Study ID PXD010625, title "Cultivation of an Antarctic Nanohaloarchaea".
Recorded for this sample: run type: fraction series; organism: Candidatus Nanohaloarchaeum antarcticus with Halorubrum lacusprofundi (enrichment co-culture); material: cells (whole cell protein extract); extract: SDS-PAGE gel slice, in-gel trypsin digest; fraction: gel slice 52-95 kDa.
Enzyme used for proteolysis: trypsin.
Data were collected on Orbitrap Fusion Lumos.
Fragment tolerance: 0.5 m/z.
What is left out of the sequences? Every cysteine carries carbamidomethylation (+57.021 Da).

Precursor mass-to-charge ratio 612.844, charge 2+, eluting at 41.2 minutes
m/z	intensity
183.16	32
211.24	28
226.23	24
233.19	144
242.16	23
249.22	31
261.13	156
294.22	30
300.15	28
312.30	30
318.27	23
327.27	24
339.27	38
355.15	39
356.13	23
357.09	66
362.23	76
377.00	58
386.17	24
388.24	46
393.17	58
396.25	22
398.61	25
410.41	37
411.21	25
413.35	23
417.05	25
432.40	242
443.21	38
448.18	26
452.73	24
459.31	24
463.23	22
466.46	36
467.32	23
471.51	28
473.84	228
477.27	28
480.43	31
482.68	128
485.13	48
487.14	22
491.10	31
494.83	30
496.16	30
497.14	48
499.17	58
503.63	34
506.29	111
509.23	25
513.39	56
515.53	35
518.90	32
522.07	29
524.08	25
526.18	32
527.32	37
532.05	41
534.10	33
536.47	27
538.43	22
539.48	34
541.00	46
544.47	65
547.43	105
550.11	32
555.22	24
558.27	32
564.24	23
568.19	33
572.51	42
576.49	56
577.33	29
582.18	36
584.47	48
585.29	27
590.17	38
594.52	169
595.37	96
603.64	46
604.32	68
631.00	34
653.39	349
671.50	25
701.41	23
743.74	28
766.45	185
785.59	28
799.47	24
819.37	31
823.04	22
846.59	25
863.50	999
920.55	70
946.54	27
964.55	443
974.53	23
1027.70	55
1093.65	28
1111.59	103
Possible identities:
#1 LFTPIFLMSR: confident, 99%
PTMs: none | Formula: C59H93N13O13S | Explained intensity: 53% | Cleavages seen: 7 of 9 | Precursor neutral mass: 1223.673 Da | Order taken from the database: M8-R10
Assignments: {"863.50": "y7", "964.55": "y8", "653.39": "y5", "432.40": "y7(2+)", "473.84": "y8-18(2+)", "766.45": "y6", "261.13": "b2", "233.19": "a2", "482.68": "y8(2+)", "506.29": "y4", "547.43": "y9-18(2+)", "1111.59": "y9", "362.23": "b3", "393.17": "y3", "1093.65": "y9-18", "459.31": "b4", "701.41": "b6-18"}